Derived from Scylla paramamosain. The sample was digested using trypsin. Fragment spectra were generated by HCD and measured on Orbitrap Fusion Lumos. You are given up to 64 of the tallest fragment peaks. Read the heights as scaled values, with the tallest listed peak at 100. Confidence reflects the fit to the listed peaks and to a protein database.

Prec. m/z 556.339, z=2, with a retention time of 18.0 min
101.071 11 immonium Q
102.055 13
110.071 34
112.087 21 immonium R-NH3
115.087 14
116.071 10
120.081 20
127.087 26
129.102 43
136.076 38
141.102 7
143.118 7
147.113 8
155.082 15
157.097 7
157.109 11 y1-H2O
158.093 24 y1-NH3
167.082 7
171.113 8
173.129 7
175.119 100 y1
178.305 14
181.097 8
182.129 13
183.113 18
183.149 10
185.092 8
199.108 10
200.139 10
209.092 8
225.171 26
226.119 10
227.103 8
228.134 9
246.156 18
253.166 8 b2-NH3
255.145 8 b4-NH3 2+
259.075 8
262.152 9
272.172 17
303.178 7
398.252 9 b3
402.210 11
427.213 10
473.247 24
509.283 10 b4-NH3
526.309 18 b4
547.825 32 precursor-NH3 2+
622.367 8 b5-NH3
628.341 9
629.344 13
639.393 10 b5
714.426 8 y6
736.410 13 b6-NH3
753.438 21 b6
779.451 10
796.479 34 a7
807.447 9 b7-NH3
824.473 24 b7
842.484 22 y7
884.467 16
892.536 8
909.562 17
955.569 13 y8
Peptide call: RIQQLNAIR
Certainty: secure, 99%
Share of listed intensity explained: 41%
Bonds covered: 8 of 8
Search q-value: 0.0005
Species: Scylla paramamosain
Neutral mass: 1110.663 Da